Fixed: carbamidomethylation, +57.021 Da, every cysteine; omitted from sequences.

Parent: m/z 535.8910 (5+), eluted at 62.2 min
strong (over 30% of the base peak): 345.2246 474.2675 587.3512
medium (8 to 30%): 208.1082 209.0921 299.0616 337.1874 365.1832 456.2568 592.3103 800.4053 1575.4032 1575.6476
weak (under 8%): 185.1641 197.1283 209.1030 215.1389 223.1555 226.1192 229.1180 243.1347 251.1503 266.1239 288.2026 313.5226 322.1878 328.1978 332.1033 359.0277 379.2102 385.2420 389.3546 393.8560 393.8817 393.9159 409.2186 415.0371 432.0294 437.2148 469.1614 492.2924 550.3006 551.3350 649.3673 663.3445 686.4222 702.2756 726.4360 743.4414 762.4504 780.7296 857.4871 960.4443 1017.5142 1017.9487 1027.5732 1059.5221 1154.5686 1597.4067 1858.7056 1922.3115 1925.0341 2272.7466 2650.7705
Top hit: QPGVIDAHLVLHQLHCNGVLEGIR
Conf.: 90%
Calculated mass: 2674.4126 Da
Mass error: +2.3 ppm
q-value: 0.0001
Order not fixed by the main ion series: Q1-P2, G3-L14, I23-R24
Labelled peaks:
208.1082: b(2)-H2O
209.0921: b(2)-NH3
209.1030: AH internal
215.1389: LE-CO internal
223.1555: HL-CO internal
226.1192: b(2)
229.1180: ID internal
243.1347: LE internal
251.1503: HL internal
266.1239: HQ internal
288.2026: y(2)
322.1878: AHL internal
328.1978: y(3)-NH3
332.1033: CNG internal
345.2246: y(3)
365.1832: b(4)-NH3
379.2102: LHQ internal
437.2148: IDAH internal
456.2568: y(4)-H2O
469.1614: HCNG internal
474.2675: y(4)
492.2924: LHQL internal
587.3512: y(5)
592.3103: b(6)-H2O
663.3445: b(7)-H2O
686.4222: y(6)
743.4414: y(7)
800.4053: b(8)-H2O
857.4871: y(8)
1017.5142: y(9)
1154.5686: y(10)

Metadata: Species: Schistosoma mansoni. Conditions of this sample: material: esophageal fragment; time: adult, 45 days after mouse infection. For digestion, trypsin was used.